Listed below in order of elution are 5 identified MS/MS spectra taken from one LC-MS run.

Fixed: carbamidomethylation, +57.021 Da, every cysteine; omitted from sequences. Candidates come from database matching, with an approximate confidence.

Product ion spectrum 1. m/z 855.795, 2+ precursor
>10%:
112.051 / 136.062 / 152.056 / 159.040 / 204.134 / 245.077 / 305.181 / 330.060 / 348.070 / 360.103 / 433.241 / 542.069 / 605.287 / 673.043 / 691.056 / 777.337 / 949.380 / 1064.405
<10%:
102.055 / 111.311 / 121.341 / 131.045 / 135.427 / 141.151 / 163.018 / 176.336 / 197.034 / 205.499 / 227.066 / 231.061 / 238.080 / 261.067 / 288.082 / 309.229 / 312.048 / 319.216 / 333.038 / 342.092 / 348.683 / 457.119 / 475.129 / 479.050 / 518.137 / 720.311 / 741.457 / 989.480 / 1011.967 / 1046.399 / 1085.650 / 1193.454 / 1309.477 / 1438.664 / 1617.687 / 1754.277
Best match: (+43.01)-DEDDEDGDGDGDGATGK - secure, 99%
Peak assignments: 102.055 (Imm-E); 131.045 (a1); 159.040 (b1); 204.134 (y2); 288.082 (b2); 305.181 (y3); 342.092 (int. EDD-H2O); 360.103 (int. EDD); 433.241 (y5); 475.129 (int. DDED); 518.137 (b4); 605.287 (y7); 720.311 (y8); 777.337 (y9); 949.380 (y11); 1046.399 (y12-H2O); 1064.405 (y12); 1193.454 (y13)

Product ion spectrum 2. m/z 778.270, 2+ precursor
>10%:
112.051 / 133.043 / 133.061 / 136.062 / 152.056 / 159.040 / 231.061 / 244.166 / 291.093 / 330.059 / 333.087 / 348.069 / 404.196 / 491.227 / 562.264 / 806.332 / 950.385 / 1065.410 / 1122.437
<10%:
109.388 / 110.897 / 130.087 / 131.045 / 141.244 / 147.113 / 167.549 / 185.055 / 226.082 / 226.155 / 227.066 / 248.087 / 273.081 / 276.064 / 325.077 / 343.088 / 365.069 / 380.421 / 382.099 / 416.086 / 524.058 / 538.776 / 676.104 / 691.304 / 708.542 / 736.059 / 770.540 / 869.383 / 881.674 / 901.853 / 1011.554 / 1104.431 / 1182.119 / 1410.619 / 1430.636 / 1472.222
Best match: (+43.01)-DDCGDGSDEASCPK - secure, 99%
Peak assignments: 130.087 (y1-NH3); 131.045 (a1); 133.043 (Imm-C(cam)); 147.113 (y1); 159.040 (b1); 226.155 (y2-H2O); 244.166 (y2); 333.087 (int. DCG); 404.196 (y3); 416.086 (b3-H2O); 491.227 (y4); 562.264 (y5); 691.304 (y6); 806.332 (y7); 950.385 (y9); 1065.410 (y10); 1104.431 (y11-H2O); 1122.437 (y11)

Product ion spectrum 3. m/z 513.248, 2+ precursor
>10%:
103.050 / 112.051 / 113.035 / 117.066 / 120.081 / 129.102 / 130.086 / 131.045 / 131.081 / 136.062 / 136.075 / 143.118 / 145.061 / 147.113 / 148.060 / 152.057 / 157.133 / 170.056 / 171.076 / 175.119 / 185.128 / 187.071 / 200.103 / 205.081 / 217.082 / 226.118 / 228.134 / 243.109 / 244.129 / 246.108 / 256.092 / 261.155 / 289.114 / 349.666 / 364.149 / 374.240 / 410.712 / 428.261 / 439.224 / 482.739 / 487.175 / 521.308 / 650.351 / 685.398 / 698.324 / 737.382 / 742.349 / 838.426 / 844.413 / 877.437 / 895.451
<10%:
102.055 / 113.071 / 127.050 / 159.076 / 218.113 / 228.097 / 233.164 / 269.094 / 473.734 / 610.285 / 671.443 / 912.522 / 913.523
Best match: (+43.01)-SGTSEFLNK - secure, 99%
Peak assignments: 102.055 (Imm-E); 103.050 (a1); 120.081 (Imm-F); 129.102 (y1-H2O); 130.086 (y1-NH3); 131.045 (b1); 131.081 (int. GT-CO); 147.113 (y1); 159.076 (int. GT); 170.056 (b2-H2O); 217.082 (int. SE); 228.097 (int. GTS-H2O); 228.134 (int. LN); 244.129 (y2-NH3); 246.108 (int. GTS); 261.155 (y2); 289.114 (b3); 364.149 (int. SEF); 374.240 (y3); 410.712 (y7-H2O++); 439.224 (y8-H2O++); 487.175 (b5-H2O); 521.308 (y4); 650.351 (y5); 737.382 (y6); 838.426 (y7); 877.437 (y8-H2O); 895.451 (y8)

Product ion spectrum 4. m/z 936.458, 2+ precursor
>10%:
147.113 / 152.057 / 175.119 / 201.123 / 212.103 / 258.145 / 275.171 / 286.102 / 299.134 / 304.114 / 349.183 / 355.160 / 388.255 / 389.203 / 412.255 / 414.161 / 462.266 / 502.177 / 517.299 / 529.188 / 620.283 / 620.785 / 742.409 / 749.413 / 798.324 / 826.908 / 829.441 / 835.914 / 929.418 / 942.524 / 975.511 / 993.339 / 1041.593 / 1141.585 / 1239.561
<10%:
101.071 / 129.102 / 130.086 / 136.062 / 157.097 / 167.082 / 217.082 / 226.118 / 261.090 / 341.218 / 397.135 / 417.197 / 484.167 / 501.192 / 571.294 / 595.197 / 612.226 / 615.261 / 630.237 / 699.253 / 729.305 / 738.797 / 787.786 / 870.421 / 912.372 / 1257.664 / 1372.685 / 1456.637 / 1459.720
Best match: (+43.01)-ASPNSDDTVLSPQELQK - secure, 99%
Peak assignments: 101.071 (Imm-Q); 129.102 (y1-H2O); 130.086 (y1-NH3); 147.113 (y1); 201.123 (int. TV); 212.103 (int. PN); 217.082 (int. DT); 226.118 (int. PQ); 258.145 (y2-NH3); 275.171 (y2); 299.134 (b3); 355.160 (int. PQE); 388.255 (y3); 414.161 (int. PNSD); 517.299 (y4); 529.188 (int. PNSDD); 630.237 (int. PNSDDT); 742.409 (y6); 826.908 (y15-H2O++); 829.441 (y7); 835.914 (y15++); 870.421 (y16-H2O++); 912.372 (b9-H2O); 942.524 (y8); 1041.593 (y9); 1257.664 (y11); 1372.685 (y12); 1459.720 (y13)

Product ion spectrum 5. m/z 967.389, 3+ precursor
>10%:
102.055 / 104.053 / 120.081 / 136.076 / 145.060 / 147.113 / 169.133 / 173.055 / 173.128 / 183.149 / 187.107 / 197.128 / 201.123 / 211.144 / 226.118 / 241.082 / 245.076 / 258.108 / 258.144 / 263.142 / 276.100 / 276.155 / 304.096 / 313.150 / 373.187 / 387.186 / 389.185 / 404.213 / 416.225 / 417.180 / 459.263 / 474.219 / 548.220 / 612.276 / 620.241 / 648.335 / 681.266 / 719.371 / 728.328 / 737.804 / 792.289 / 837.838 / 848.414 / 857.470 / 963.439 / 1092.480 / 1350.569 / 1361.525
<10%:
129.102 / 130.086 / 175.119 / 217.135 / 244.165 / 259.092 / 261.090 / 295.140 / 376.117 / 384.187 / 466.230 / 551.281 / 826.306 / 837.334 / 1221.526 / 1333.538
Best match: (+43.01)-EMLMEDVGSEEEQEEEDEAPFQEK - secure, 99%
Peak assignments: 102.055 (Imm-E); 104.053 (Imm-M); 120.081 (Imm-F); 129.102 (y1-H2O); 130.086 (y1-NH3); 145.060 (a1); 147.113 (y1); 173.055 (b1); 241.082 (int. EE-H2O); 245.076 (int. ED); 258.108 (int. EQ); 258.144 (y2-H2O); 259.092 (int. EE); 261.090 (int. ME); 276.100 (a2); 276.155 (y2); 304.096 (b2); 373.187 (int. PFQ); 376.117 (int. MED); 387.186 (y3-NH3); 389.185 (a3); 404.213 (y3); 417.180 (b3); 548.220 (b4); 551.281 (y4); 648.335 (y5); 719.371 (y6); 792.289 (b6); 848.414 (y7); 963.439 (y8); 1092.480 (y9); 1221.526 (y10); 1333.538 (y11-NH3); 1350.569 (y11)

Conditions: Organism of origin: Homo sapiens. Metastatic castration resistant prostate cancer tissues obtained at rapid autopsy were profiled by phosphoproteomics and integrated with mutational and transcriptomic data to infer activated kinases and signaling networks per patient. Patient pathway profiles were compared with prostate cancer cell lines such as 22Rv1. Recorded for this sample: method: Q Exactive. For digestion, trypsin was used. Fragmentation by HCD.